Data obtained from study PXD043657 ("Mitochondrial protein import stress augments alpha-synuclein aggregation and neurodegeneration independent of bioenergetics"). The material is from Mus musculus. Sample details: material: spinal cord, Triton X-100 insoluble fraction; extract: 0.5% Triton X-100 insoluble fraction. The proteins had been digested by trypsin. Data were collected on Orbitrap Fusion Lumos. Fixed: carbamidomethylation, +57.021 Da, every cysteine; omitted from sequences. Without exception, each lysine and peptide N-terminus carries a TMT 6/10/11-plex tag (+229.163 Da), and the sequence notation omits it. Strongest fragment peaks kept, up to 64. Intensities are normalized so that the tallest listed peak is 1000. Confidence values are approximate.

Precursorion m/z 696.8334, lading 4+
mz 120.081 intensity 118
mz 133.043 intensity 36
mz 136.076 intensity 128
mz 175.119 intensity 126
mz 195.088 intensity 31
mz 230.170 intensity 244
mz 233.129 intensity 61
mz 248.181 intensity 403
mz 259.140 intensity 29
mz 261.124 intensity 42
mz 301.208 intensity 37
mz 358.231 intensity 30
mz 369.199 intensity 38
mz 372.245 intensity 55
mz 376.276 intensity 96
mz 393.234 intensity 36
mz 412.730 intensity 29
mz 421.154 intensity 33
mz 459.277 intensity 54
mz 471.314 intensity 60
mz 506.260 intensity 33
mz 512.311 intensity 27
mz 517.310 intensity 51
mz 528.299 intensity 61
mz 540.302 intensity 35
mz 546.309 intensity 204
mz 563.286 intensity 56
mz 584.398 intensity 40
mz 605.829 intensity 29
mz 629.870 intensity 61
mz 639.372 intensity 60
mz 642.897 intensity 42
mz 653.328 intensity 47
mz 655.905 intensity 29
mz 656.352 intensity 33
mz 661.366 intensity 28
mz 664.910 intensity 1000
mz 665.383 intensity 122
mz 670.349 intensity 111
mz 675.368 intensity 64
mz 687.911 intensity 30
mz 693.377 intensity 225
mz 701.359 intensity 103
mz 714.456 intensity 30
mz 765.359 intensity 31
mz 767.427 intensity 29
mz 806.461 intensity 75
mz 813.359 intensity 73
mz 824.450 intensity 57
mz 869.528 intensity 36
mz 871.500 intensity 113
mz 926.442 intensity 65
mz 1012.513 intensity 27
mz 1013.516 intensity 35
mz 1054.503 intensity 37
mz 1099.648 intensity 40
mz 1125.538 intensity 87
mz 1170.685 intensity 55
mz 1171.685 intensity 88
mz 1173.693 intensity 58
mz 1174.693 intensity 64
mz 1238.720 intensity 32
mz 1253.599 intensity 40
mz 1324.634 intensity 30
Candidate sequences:
- AASSFIPYCSM[Oxidation]AQAQLCFHGHR	high
Modified residues: oxidation on M11 | Elemental formula: C118[13C]4H183N34[15N]O34S3 | Error: +4.0 ppm | Cleavages seen: 16 of 21 | Observed mass: 2783.304 Da
Peak annotations:
m/z 120.081: imm(F)
m/z 133.043: imm(C(cam))
m/z 136.076: imm(Y)
m/z 175.119: y1+
m/z 230.170: intact tag
m/z 301.208: b1+
m/z 369.199: y3+
m/z 372.245: b2+
m/z 421.154: internal PYC
m/z 459.277: b3+
m/z 506.260: y4+
m/z 528.299: b4-H2O+
m/z 546.309: b4+
m/z 653.328: y5+
m/z 665.383: a5+
m/z 675.368: b5-H2O+
m/z 693.377: b5+
m/z 806.461: b6+
m/z 813.359: y6+
m/z 926.442: y7+
m/z 1054.503: y8+
m/z 1125.538: y9+
m/z 1253.599: y10+
m/z 1324.634: y11+